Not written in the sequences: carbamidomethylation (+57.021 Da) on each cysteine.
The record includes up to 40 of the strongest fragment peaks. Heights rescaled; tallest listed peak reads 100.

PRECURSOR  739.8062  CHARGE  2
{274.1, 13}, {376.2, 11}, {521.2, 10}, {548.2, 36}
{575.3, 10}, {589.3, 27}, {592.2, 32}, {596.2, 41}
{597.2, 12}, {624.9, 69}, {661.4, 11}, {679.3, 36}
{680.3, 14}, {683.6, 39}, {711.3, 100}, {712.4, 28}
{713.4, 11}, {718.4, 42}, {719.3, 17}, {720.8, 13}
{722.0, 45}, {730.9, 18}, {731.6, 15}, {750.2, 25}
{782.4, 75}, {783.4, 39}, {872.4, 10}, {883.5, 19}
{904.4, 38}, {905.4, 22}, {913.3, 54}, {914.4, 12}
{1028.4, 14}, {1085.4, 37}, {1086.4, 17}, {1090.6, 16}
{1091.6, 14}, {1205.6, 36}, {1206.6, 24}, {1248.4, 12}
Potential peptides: {"ICDGQ[Deamidated]GEEGDIER": "98%"}
Calculated monoisotopic mass: 1477.5991 Da
Share of listed intensity explained: 28%
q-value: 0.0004
Source protein: NADH dehydrogenase (B2M23_11930, A0AAC9QUJ7)
Residues: 477-489
Assigned peaks:
y5 589.3
y6 718.4
y8 904.4
y10 1090.6
y11 1205.6
y12^2 683.6
b2 274.1
b5 575.3
b8-H2O 872.4
prec-H2O^2 730.9
y6 isotope 719.3
y8 isotope 905.4
y11 isotope 1206.6

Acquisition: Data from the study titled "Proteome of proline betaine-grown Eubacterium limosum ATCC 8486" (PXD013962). The sample was obtained from Eubacterium limosum. Experimental condition: strain: ATCC 8486; material: cells; medium: defined medium with 50 mM proline betaine; treatment: growth substrate proline betaine. Protease: trypsin. Acquisition instrument: Orbitrap Fusion. MS2 resolution: low (0.5 m/z tolerance).